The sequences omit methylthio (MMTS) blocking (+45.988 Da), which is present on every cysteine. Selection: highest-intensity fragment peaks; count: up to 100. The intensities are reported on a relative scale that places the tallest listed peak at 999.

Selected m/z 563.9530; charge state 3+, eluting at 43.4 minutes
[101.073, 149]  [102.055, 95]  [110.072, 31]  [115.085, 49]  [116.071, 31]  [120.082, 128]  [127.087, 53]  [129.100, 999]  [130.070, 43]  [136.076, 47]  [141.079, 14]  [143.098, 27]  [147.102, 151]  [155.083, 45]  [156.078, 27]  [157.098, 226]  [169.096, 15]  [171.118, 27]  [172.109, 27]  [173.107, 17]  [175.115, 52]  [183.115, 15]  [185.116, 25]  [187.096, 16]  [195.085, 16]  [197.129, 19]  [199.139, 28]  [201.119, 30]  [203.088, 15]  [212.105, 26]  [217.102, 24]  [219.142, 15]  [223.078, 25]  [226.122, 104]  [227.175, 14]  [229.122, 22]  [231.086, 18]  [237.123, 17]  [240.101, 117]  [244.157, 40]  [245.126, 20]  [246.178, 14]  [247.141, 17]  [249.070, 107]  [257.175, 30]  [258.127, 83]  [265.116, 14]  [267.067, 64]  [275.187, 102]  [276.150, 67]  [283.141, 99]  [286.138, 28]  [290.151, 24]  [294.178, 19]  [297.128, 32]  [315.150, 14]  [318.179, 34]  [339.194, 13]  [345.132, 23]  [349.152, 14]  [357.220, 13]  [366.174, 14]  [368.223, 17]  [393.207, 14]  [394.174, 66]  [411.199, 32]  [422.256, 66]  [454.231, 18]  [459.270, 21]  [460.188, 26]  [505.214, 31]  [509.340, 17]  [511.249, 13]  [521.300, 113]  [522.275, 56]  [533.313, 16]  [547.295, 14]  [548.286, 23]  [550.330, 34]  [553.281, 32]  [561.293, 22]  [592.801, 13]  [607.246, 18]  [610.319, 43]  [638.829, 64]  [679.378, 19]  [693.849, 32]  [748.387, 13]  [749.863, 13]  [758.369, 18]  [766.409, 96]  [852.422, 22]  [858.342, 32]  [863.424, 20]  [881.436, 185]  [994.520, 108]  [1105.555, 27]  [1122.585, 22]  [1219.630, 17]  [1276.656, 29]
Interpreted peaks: 102.055 is E immonium, 120.082 is F immonium, 157.098 is b2, 283.141 is int. QGP, 286.138 is b3, 411.199 is int. QGPQ, 454.231 is int. PQID, 533.313 is y4-NH3, 550.330 is y4, 553.281 is y9-NH3++, 610.319 is y10++, 638.829 is y11++, 679.378 is y5, 693.849 is y12-H2O++, 758.369 is y13-H2O++, 766.409 is y6, 863.424 is y7-H2O, 881.436 is y7, 994.520 is y8, 1105.555 is y9-NH3, 1122.585 is y9, 1219.630 is y10, 1276.656 is y11
Interpretation: GVEQGPQIDSEQFKK
Confidence: 0.99
Modified residues: none
Formula: C73H116N20O26
Calculated monoisotopic mass: 1688.8370 Da
Error: +0.1 ppm
Cleavages seen: 10 of 14
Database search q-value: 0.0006
Measured neutral mass: 1688.837 Da

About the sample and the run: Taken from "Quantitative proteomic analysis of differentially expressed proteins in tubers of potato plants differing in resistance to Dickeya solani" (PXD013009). The biological material was derived from Solanum tuberosum. Enzymatic digestion was performed using trypsin. Instrument | Q Exactive.